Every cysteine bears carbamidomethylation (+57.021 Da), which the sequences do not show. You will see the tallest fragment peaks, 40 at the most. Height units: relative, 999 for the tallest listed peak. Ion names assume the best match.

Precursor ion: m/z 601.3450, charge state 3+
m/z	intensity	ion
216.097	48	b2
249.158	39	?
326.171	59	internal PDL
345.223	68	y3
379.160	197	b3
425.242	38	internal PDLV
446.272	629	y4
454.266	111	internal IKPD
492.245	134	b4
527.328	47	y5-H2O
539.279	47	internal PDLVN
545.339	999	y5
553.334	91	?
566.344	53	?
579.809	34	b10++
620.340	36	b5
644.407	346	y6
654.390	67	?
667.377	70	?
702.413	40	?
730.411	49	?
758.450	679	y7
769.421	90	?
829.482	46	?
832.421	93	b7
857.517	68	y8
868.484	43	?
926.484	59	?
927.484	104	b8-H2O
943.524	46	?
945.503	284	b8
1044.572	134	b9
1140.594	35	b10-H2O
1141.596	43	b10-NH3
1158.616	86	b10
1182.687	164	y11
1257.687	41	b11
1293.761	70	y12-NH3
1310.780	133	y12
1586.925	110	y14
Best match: SQYIKPDLVNVVTLGR
Probability: 99%
Formula: C81H136N22O24
Calculated monoisotopic mass: 1801.0098 Da
Precursor error: +1.9 ppm
Cleavages seen: 11 of 15
Protein: Glycosyltransferase (CCNA_00466, A0A0H3C5G9)
Residues: 220-235
Residues whose order the peaks leave open: S1-Q2, P6-D7, L14-R16

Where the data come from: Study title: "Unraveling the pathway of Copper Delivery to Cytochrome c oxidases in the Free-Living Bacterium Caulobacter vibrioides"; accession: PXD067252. Sample source (organism): Caulobacter vibrioides NA1000. Conditions of this sample: strain: NA1000; material: whole cells. The peptides result from digestion with trypsin. Instrument: timsTOF Pro.